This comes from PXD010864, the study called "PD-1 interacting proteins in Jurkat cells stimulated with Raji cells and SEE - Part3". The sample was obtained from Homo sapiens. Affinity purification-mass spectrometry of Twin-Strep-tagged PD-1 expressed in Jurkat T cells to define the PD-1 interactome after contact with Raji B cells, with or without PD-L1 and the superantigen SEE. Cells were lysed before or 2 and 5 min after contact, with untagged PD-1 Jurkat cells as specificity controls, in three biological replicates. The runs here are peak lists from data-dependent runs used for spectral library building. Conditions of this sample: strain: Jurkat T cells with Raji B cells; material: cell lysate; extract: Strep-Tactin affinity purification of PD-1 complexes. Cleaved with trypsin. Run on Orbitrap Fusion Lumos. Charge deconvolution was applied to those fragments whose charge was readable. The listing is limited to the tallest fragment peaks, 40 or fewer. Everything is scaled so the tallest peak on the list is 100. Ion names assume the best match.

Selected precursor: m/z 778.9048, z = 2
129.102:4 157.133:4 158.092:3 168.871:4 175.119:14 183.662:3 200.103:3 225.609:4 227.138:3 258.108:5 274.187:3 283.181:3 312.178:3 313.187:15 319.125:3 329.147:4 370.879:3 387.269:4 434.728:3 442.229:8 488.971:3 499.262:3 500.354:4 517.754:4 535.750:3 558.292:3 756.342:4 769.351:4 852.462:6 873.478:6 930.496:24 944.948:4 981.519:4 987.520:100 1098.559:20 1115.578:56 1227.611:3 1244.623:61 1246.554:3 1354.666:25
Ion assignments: a2 at 157.133; y1-NH3 at 158.092; y1 at 175.119; internal AQ at 200.103; internal QE at 258.108; y2 at 274.187; b3 at 313.187; internal AQE at 329.147; y3 at 387.269; b4 at 442.229; y4 at 500.354; y11++ at 558.292; y8 at 873.478; y9 at 930.496; y10 at 987.520; y11-NH3 at 1098.559; y11 at 1115.578; y12 at 1244.623; y13-H2O at 1354.666
Proposed peptides:
* LAQEQGGGDNSLLVR, probability 0.99
Mods: none
Molecular formula: C64H109N21O24
Monoisotopic mass: 1555.7954 Da
Explained intensity: 83%
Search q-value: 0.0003
Organism: Homo sapiens
Precursor neutral mass: 1555.795 Da
Order not fixed by the main ion series: L1-Q3, G8-S11